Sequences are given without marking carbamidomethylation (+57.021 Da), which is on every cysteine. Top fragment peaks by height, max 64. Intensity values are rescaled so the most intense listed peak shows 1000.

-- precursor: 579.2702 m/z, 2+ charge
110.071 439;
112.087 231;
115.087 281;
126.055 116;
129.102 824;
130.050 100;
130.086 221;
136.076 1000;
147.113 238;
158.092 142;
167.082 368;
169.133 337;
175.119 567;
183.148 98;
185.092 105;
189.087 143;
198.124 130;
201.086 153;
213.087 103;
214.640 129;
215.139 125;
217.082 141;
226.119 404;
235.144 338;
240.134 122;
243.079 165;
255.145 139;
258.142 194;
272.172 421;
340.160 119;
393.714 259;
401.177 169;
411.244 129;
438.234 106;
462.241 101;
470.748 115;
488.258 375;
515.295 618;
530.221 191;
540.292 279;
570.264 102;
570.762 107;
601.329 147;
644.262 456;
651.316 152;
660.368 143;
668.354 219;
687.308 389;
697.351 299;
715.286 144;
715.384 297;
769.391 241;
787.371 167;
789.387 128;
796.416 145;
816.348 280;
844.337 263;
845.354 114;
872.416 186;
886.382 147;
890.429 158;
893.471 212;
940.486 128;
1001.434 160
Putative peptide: [-17.0265]-QMETQERPR
Confidence: high
Theoretical neutral mass: 1156.5295 Da; Precursor mass error: -3.2 ppm; Cleavages seen: 4 of 8; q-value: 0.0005; Source protein: Spectrin beta chain (SPTB, G1SD01); Measured neutral mass: 1156.526 Da; Residues the ladder does not order: Q1-M2, T4-R7
Assignments: y_1 = 175.119; y_2 = 272.172; y_6^2 = 393.714; b_2 = 243.079; y_1-NH3 = 158.092; y_2-NH3 = 255.145; y_3-NH3 = 411.244; y_4-NH3 = 540.292; y_6-NH3 = 769.391; precursor-H2O^2 = 570.264; precursor-NH3^2 = 570.762; R-NH3 immonium = 112.087

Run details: The sample was obtained from Oryctolagus cuniculus. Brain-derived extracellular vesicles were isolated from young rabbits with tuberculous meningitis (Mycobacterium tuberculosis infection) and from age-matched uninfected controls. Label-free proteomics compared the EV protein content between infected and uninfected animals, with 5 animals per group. Experimental condition: material: brain-derived extracellular vesicles. The enzyme used for digestion was trypsin. Mass spectrometer: Orbitrap Exploris 240.